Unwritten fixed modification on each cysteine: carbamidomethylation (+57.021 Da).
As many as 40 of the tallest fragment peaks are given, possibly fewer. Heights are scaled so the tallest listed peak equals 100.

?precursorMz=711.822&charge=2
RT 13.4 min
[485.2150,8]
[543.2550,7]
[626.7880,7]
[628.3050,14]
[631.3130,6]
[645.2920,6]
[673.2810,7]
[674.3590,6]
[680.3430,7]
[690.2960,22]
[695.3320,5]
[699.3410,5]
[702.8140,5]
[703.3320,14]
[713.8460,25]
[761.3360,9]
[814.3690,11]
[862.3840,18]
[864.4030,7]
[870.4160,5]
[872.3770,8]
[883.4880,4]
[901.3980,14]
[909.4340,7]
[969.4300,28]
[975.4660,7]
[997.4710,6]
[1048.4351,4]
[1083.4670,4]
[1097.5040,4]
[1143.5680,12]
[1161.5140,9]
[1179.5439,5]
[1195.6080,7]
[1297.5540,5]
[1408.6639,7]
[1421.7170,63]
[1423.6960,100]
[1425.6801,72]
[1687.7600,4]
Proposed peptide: FNLM[Oxidation]SDAPGDSPR (90%)
Modifications: oxidation on M4; Elemental formula: C59H91N17O22S; Calculated mass: 1421.6245 Da; Explained intensity: 11%; Bond coverage: 6 of 12; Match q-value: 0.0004; Protein match: Protocadherin 1 (Pcdh1, F7BJK1); Organism: Mus musculus; Stretches of unproven order: F1-N2, P8-R13
Interpreted peaks: 628.31 y6, 699.34 y7, 702.81 prec-18^2, 814.37 y8, 901.40 y9, 1048.44 y10, 1161.51 y11

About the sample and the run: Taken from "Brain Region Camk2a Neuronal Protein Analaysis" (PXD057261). The specimen is from Mus musculus. Brain tissue sonicated in urea/SDS lysis buffer, lipid and nucleic acid removal, pre-clearing, enrichment of azide-labelled proteins on DBCO agarose beads, digestion, desalting; nanoElute C18 25 cm, 32 min gradient, timsTOF Pro DDA-PASEF. Protease for the digest: trypsin. The mass spectrometer used for acquisition was timsTOF Pro.